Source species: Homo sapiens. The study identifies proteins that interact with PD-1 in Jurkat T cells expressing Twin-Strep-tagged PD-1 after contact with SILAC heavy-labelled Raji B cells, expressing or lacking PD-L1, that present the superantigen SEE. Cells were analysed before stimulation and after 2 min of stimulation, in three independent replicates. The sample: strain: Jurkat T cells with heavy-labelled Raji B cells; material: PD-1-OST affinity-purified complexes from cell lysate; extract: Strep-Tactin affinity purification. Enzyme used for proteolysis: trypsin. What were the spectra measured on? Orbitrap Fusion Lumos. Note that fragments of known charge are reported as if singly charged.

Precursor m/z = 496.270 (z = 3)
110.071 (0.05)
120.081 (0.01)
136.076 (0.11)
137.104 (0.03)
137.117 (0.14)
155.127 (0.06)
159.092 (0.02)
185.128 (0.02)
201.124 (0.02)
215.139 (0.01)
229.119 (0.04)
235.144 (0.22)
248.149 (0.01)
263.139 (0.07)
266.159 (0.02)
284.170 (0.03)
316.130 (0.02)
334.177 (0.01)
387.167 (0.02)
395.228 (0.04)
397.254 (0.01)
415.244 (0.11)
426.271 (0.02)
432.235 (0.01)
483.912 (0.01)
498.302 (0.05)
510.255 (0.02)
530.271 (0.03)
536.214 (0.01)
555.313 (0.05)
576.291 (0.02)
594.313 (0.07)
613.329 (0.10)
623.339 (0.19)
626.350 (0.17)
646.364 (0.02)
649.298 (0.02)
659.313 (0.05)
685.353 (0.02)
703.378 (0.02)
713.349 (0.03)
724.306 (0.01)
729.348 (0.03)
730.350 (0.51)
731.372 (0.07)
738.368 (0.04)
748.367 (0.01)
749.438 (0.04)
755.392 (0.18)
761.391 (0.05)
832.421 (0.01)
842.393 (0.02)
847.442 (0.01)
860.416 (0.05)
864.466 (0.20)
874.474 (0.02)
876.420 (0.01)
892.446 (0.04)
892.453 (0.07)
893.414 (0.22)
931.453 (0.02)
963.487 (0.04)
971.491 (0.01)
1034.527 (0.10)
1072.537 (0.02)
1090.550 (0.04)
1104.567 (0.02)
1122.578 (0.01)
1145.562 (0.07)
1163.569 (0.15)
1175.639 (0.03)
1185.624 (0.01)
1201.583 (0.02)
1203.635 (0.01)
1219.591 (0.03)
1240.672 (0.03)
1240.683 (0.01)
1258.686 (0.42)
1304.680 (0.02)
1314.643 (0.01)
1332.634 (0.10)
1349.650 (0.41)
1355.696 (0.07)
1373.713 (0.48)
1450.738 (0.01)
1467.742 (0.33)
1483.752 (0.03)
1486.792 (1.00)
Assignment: LDLR(+10)DDK(+8)DTIEK(+8) (95%)
Modified residues: a heavy SILAC label on R4, a heavy SILAC label on K7 and a heavy SILAC label on K12; Formula: C43[13C]18H105N9[15N]8O24; Monoisotopic mass: 1485.7885 Da; Share of listed intensity explained: 44%; Bonds covered: 9 of 11; Observed mass: 1485.788 Da; Order not shown by the fragments: L3-D5
Marked peaks: {"y1": 155.127, "y2": 284.170, "y3": 397.254, "y4": 498.302, "y5": 613.329, "y6": 749.438, "y7": 864.466, "y10": 1258.686, "y11": 1373.713, "b2": 229.119, "b5": 623.339, "b6": 738.368, "b7": 874.474, "b9": 1090.550, "b10": 1203.635, "y1-H2O": 137.117, "y2-H2O": 266.159, "y7-NH3": 847.442, "y10-H2O": 1240.672, "y11-H2O": 1355.696, "b8-H2O": 971.491, "b9-H2O": 1072.537, "b10-H2O": 1185.624, "a2": 201.124, "a10": 1175.639, "parent": 1486.792, "int. DLR(+10)": 395.228, "int. DLR(+10)D": 510.255}